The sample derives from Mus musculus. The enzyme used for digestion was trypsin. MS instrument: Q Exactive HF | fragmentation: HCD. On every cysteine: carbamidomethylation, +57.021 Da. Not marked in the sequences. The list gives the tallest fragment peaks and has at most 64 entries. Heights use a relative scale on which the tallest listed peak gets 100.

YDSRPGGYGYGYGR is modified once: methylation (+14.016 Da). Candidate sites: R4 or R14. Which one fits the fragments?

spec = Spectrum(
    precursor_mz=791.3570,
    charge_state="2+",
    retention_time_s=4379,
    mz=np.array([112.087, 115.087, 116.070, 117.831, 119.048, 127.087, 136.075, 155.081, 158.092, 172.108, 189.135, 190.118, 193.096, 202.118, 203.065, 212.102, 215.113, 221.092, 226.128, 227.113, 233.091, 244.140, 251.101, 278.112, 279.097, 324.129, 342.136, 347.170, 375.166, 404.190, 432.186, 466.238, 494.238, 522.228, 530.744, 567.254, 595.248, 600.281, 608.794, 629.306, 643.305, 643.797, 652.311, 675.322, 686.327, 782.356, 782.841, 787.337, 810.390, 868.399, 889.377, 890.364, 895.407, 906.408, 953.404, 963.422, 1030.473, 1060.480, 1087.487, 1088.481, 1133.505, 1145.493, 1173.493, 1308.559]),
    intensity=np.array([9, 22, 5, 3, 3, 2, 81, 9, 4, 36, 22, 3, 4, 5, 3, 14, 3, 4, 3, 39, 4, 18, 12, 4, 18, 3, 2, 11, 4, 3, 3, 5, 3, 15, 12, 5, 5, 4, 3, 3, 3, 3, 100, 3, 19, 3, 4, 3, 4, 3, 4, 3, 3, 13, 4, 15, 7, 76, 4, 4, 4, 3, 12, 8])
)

With the modification on R14 there is a fit to y1 at 189.135, y6 at 686.327 and y10 at 1060.480; with it on R4 there is not. site: R14 | peptide: YDSRPGGYGYGYGR(+14.02).

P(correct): 85%
Assignments:
* 112.087 = immonium R-NH3
* 127.087 = int(PG-CO)
* 136.075 = immonium Y
* 155.081 = int(PG)
* 172.108 = y1-NH3
* 189.135 = y1
* 193.096 = int(GY-CO)
* 203.065 = int(DS)
* 212.102 = int(PGG)
* 221.092 = int(GY)
* 226.128 = int(SR-H2O)
* 244.140 = int(SR)
* 251.101 = a2
* 278.112 = int(GGY)
* 279.097 = b2
* 375.166 = int(PGGY)
* 432.186 = int(PGGYG)
* 466.238 = y4
* 494.238 = a4
* 522.228 = b4
* 530.744 = y10++
* 595.248 = int(PGGYGY)
* 600.281 = y11-NH3++
* 608.794 = y11++
* 629.306 = y5
* 643.305 = y12-H2O++
* 643.797 = y12-NH3++
* 652.311 = y12++
* 686.327 = y6
* 782.356 = precursor-H2O++
* 782.841 = precursor-NH3++
* 889.377 = y8-NH3
* 906.408 = y8
* 953.404 = b9
* 963.422 = y9
* 1060.480 = y10
* 1145.493 = a11
* 1173.493 = b11